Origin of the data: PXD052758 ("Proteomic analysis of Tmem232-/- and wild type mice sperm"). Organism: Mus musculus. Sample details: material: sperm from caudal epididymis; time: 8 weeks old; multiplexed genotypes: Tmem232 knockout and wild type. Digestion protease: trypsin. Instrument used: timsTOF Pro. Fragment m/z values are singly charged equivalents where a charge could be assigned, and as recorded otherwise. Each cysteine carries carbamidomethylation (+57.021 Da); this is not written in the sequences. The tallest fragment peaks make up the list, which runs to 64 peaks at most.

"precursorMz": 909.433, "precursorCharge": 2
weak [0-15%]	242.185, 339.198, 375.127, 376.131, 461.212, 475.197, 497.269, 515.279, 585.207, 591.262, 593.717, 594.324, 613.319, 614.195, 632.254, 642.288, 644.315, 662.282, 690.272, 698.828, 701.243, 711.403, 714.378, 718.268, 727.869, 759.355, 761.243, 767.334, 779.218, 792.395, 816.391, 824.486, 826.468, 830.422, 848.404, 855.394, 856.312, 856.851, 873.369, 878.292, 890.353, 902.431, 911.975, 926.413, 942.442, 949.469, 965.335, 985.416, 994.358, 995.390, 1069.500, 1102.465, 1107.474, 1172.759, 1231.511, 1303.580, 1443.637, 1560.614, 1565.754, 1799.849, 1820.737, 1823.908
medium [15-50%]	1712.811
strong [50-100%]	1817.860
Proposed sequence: KLDGTPVIKEDEEEES
P(correct): 90%
Mods: none; Formula: C76H124N18O33; Calculated mass: 1816.8578 Da; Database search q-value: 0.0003; From protein: Dynein axonemal light chain 1 (Dnal1, Q05A62); Neutral mass: 1816.851 Da
Interpreted peaks: b2 242.19, b3-H2O 339.20, b5-H2O 497.27, b5 515.28, b6-H2O 594.32, b7 711.40, b13(2+) 727.87, b14(2+) 792.40, b8 824.49, b15-NH3(2+) 848.40, y9 1107.47, y11 1303.58, y13-H2O 1443.64, b14-H2O 1565.75, b15 1712.81, parent 1817.86